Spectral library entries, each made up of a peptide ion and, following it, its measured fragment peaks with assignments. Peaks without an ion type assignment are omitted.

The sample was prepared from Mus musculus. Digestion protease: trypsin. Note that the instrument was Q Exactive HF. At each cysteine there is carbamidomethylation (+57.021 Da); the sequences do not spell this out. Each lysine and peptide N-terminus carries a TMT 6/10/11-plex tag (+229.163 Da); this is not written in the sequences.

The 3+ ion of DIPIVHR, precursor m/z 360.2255
	110.072|26 = immonium H
	112.088|3 = immonium R-NH3
	156.593|3 = y2++
	157.109|1 = y1-H2O
	158.093|8 = y1-NH3
	175.119|53 = y1
	209.140|3 = internal VH-CO
	230.171|14 = intact tag
	237.135|12 = internal VH
	294.168|3 = y2-H2O
	295.152|12 = y2-NH3
	312.178|18 = y2
	345.198|100 = b1
	350.220|2 = internal IVH
	394.220|4 = y3-NH3
	411.247|41 = y3
	430.287|39 = a2
	458.282|88 = b2
	524.331|12 = y4
	555.335|7 = b3
	621.385|4 = y5
	640.423|3 = a4
	668.420|2 = b4
Probability: 0.99